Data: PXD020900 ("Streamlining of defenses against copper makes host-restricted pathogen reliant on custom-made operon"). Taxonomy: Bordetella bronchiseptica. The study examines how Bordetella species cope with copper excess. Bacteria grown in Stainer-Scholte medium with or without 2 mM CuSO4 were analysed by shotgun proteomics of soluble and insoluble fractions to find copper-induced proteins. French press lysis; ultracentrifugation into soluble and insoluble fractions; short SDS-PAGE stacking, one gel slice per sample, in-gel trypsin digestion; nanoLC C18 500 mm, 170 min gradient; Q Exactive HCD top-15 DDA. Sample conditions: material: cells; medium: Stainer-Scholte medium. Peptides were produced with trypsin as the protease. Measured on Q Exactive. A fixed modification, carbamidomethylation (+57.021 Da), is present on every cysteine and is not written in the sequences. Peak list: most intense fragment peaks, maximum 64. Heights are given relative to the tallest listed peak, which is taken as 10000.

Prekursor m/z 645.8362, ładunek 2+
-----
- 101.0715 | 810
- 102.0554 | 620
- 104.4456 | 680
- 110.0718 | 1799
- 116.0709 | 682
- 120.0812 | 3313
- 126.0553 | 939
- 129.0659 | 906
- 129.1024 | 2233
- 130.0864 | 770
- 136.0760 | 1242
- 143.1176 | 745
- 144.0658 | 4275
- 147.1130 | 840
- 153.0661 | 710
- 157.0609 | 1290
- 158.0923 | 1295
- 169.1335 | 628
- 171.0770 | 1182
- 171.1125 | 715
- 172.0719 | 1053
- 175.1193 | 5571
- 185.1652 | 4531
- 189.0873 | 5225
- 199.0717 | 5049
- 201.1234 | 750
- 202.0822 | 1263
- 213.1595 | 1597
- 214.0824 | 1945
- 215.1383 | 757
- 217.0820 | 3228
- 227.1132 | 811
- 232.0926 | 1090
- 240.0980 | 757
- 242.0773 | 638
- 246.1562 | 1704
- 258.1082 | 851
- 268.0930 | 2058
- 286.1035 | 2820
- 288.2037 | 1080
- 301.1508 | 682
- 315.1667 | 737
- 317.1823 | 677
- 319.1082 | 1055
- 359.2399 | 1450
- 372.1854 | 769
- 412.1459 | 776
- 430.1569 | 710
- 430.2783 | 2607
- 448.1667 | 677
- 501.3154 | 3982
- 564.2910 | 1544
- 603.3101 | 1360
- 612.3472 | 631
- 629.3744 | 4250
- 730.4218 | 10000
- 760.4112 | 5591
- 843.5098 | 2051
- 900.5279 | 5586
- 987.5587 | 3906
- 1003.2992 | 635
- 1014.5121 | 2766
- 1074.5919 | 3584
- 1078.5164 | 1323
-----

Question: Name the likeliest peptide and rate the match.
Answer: DTSSGLTQAALAR
Certainty: 0.99

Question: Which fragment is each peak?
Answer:
  175.1193 y1
  246.1562 y2
  359.2399 y3
  430.2783 y4
  501.3154 y5
  629.3744 y6
  730.4218 y7
  843.5098 y8
  900.5279 y9
  987.5587 y10
  1074.5919 y11
  217.0820 b2
  448.1667 b5
  158.0923 y1-NH3
  612.3472 y6-NH3
  199.0717 b2-H2O
  286.1035 b3-H2O
  430.1569 b5-H2O
  189.0873 a2
  143.1176 int(GL-CO)
  171.1125 int(GL)
  214.0824 int(SSG-H2O)
  215.1383 int(LT)
  232.0926 int(SSG)
  301.1508 int(TQA)
  372.1854 int(TQAA)
  101.0715 immonium Q

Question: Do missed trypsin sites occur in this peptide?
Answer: None were missed.

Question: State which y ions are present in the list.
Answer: y1, y2, y3, y4, y5, y6, y7, y8, y9, y10 and y11.